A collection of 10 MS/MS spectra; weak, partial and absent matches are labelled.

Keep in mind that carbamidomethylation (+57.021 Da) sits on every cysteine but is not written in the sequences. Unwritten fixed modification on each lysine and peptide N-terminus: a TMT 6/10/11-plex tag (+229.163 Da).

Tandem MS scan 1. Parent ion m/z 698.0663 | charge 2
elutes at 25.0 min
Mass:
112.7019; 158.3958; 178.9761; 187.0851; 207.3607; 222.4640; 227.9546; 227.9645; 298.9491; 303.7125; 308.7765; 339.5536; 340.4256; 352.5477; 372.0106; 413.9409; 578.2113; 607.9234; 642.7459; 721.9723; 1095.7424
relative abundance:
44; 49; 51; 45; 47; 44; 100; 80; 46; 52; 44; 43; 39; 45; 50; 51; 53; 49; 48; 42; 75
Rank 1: unassigned

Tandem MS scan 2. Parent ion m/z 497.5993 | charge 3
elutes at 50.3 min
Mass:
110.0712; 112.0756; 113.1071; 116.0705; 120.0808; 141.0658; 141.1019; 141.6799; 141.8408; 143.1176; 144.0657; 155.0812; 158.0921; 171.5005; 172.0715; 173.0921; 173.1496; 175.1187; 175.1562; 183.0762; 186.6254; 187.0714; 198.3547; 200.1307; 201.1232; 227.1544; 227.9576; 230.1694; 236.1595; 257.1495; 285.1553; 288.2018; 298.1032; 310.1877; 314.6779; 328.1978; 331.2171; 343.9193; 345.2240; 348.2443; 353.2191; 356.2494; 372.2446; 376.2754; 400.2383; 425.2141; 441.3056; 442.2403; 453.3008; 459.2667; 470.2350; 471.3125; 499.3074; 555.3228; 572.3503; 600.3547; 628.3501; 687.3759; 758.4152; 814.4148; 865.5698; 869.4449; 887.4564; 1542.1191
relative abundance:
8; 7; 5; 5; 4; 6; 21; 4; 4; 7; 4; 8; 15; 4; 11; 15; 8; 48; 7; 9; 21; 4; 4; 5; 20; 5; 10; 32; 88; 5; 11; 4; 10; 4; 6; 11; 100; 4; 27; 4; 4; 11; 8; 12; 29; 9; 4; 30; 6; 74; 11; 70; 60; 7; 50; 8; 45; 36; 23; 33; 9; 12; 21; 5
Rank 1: QLVESDMNGLR
ID confidence: 0.85
Residues whose order the peaks leave open: Q1-L2, V3-M7
What each peak is:
459.2667,y4
471.3125,b2
175.1187,y1
230.1694,whole tag
442.2403,y4-NH3
345.2240,y3
158.0921,y1-NH3
328.1978,y3-NH3
285.1553,int. NGL
453.3008,b2-H2O
288.2018,y2

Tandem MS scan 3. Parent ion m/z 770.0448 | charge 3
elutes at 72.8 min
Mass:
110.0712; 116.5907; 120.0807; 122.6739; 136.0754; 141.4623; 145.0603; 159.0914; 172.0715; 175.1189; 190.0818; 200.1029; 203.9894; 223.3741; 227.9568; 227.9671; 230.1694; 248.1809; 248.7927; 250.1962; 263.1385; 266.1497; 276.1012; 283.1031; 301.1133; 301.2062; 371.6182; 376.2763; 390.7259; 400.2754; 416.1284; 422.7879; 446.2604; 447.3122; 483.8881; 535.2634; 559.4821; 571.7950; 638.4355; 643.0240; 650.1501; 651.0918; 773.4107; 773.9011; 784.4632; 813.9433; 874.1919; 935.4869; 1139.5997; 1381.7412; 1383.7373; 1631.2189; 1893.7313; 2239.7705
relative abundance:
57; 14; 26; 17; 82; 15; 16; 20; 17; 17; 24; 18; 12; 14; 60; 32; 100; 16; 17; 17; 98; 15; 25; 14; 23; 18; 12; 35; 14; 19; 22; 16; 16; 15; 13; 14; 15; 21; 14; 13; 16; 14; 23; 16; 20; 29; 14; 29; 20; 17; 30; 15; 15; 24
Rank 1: no reliable match

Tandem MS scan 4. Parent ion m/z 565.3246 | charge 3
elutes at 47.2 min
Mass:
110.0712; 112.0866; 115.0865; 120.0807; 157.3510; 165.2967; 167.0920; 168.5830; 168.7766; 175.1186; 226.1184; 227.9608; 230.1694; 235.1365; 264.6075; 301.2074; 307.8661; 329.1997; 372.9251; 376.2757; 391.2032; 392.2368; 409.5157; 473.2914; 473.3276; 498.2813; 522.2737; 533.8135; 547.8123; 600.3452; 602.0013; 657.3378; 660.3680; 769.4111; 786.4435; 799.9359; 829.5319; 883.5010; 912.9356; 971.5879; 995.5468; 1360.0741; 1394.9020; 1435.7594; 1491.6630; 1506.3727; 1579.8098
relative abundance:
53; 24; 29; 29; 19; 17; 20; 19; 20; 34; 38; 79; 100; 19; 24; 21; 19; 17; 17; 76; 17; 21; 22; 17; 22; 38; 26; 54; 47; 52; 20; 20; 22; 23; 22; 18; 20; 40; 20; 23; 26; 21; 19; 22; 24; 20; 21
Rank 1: ERPQAPSVPQISR
ID confidence: 0.70
What each peak is:
230.1694,whole tag
600.3452,y5
547.8123,b8++
883.5010,y8
498.2813,b7++
175.1186,y1
995.5468,b7
112.0866,R-NH3 immonium
769.4111,y7-NH3
660.3680,b10++
786.4435,y7

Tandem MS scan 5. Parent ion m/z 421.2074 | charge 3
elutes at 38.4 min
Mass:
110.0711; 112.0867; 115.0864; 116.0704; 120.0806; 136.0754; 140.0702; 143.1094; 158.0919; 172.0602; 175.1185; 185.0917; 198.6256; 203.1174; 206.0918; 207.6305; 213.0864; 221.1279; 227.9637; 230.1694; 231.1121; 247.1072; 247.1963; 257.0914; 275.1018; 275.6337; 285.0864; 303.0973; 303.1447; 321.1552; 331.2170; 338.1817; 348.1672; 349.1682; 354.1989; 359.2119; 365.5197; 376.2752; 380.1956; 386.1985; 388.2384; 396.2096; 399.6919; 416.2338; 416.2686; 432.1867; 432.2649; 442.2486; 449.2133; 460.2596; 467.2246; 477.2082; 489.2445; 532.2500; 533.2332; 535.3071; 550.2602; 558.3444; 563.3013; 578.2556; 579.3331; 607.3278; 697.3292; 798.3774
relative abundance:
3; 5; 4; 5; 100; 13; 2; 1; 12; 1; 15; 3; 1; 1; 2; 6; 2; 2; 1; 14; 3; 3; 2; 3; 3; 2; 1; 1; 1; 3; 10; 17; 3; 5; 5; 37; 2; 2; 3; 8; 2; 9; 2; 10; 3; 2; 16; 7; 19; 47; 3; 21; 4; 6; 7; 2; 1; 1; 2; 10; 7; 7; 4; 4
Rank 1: no peptide assigned

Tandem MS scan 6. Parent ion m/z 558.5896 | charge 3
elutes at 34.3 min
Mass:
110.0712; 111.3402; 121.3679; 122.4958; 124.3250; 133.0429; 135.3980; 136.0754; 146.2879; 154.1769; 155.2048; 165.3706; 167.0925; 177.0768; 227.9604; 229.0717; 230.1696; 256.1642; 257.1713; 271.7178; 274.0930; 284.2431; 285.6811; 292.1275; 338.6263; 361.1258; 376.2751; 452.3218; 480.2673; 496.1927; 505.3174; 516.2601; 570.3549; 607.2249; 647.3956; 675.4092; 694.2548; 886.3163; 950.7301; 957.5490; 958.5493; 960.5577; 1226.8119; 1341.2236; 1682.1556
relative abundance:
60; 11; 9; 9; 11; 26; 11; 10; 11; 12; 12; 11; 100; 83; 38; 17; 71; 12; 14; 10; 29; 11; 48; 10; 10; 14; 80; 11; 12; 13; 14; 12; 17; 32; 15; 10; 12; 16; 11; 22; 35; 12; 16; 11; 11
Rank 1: unassigned

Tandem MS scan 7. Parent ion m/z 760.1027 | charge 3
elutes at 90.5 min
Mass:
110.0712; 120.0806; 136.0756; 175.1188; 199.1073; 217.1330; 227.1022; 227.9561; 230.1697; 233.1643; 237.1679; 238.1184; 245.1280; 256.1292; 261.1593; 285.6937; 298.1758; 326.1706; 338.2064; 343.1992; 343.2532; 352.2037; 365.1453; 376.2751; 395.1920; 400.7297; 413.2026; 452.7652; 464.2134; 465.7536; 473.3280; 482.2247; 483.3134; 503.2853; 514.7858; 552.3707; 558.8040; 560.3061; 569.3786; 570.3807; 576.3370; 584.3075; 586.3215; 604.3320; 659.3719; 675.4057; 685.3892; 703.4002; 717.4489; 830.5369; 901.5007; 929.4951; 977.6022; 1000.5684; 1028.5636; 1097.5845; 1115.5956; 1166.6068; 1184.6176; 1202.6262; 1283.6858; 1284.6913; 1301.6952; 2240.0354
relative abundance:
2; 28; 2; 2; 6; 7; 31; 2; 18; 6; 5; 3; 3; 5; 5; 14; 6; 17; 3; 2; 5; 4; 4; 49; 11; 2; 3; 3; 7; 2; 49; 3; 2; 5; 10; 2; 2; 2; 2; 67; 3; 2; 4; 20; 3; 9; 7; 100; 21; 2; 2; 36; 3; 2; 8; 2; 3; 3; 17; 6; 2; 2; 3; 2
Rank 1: RDAEVEVEEKSTAK
ID confidence: 0.30
What each peak is:
376.2751,y1
929.4951,b6
230.1697,whole tag
514.7858,b7++
675.4057,y8++
1028.5636,b7
400.7297,b5++
901.5007,a6
1000.5684,a7

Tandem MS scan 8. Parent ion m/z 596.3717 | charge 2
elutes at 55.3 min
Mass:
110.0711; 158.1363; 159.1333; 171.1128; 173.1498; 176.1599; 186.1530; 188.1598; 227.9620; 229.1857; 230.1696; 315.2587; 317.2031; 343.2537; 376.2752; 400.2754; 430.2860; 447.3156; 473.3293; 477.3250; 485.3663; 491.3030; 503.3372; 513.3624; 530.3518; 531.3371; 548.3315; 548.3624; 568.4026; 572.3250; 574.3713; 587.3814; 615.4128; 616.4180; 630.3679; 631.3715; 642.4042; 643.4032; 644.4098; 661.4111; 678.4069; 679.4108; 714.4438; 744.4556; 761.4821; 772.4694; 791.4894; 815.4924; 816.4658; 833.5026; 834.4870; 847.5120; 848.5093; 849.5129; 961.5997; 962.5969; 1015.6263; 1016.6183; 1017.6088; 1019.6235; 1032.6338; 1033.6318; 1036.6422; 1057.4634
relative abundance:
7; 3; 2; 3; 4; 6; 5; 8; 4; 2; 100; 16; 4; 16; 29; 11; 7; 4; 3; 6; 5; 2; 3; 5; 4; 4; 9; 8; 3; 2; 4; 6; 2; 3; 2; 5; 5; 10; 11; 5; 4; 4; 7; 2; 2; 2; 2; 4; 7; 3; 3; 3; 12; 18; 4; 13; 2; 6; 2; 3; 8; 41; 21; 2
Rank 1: LSTLGDK
ID confidence: 0.80
What each peak is:
230.1696,whole tag
376.2752,y1
343.2537,b1
315.2587,a1
643.4032,y4-H2O
430.2860,b2
816.4658,b6
661.4111,y4
531.3371,b3
503.3372,a3
491.3030,y2

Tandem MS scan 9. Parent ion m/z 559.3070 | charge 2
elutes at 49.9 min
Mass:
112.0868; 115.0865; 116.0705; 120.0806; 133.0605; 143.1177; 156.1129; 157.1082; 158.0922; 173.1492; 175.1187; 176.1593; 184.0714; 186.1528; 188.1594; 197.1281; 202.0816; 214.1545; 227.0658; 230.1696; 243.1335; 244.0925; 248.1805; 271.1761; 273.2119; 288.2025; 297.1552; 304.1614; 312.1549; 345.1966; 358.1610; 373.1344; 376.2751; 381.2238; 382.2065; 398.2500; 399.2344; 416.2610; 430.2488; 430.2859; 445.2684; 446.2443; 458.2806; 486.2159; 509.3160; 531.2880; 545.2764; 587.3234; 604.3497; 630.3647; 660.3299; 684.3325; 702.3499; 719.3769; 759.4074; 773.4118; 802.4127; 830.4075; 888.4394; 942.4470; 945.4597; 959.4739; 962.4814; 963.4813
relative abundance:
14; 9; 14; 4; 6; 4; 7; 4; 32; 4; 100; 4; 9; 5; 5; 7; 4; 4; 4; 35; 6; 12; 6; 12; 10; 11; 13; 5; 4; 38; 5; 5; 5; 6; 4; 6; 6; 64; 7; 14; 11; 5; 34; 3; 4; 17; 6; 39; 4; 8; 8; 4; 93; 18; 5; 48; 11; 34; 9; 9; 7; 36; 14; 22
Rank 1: DLEDQLR
ID confidence: 0.95
Species: Drosophila melanogaster
Residues whose order the peaks leave open: none
What each peak is:
175.1187,y1
702.3499,b4
416.2610,y3
773.4118,y6
587.3234,b3
345.1966,b1
230.1696,whole tag
458.2806,b2
830.4075,b5
158.0922,y1-NH3
531.2880,y4
112.0868,R-NH3 immonium
430.2859,a2
271.1761,y2-NH3
244.0925,int. DQ
802.4127,a5
288.2025,y2
660.3299,y5
398.2500,y3-H2O
399.2344,y3-NH3
243.1335,int. LE
373.1344,int. EDQ
358.1610,int. LED
157.1082,y1-H2O
684.3325,b4-H2O
486.2159,int. LEDQ

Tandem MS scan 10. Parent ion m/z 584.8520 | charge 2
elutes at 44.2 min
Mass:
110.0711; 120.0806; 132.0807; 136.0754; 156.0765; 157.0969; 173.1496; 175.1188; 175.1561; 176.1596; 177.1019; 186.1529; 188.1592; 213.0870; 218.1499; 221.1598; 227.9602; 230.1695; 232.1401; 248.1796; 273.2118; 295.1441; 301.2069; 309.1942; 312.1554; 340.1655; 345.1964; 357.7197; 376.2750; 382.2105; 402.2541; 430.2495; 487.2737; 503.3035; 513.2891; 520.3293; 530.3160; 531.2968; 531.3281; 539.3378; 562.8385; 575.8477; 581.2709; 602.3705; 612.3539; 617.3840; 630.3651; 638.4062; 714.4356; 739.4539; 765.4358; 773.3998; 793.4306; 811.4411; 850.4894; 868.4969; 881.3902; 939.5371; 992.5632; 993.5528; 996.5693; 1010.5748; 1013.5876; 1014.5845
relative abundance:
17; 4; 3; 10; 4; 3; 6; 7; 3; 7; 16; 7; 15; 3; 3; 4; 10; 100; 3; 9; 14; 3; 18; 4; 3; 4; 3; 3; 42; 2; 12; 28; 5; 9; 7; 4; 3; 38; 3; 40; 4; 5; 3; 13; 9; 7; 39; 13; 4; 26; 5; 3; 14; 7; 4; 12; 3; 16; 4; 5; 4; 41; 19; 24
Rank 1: unassigned

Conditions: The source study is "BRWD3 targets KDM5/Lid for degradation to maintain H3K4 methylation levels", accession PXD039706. Sample from Drosophila melanogaster. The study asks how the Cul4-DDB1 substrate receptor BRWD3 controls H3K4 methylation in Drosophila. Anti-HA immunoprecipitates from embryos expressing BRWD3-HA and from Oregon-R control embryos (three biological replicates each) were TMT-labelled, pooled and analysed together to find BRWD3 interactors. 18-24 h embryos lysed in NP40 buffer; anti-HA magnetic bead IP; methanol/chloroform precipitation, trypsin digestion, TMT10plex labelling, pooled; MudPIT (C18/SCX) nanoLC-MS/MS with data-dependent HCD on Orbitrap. The proteins were cleaved with trypsin. Precursors were fragmented using HCD; instrument: Orbitrap Fusion.